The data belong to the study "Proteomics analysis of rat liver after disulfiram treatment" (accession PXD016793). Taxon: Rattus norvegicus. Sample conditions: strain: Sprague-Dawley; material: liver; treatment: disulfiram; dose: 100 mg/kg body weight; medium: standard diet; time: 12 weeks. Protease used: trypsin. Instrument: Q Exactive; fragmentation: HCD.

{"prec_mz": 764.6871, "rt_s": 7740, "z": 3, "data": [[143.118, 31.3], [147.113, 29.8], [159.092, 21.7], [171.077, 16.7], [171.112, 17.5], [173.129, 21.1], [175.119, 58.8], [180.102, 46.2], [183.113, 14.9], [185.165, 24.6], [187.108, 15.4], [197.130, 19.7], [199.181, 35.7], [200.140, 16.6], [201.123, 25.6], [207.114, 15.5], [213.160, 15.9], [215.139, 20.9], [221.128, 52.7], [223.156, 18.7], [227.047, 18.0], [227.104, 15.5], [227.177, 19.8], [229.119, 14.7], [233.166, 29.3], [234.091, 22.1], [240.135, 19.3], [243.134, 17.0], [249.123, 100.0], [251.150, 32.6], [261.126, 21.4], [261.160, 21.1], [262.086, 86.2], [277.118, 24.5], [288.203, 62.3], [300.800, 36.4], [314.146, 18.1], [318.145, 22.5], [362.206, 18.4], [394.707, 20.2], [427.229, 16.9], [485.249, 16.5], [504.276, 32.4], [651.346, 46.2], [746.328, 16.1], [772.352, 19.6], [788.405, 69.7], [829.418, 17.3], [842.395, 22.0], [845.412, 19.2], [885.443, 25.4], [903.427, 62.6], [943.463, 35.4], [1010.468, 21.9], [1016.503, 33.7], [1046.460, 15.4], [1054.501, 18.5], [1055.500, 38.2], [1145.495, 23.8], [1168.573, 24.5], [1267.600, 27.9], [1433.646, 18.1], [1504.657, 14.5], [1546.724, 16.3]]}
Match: TC[+57.0215]FSLHLDGNMLDHFSELR - almost certain
Molecular formula: C99H150N28O31S2 | Precursor mass error: -3.0 ppm | Cleavages seen: 12 of 18 | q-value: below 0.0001 | Order not fixed by the main ion series: T1-C2, F3-L5, D8-N10, S16-E17
Labelled peaks:
175.119: y1
234.091: a2
262.086: b2
288.203: y2
394.707: y6++
485.249: int FSLH
504.276: y4
651.346: y5
746.328: b6
788.405: y6
842.395: y14++
903.427: y7
1016.503: y8
1145.495: b10
1433.646: y12
1504.657: b13
1546.724: y13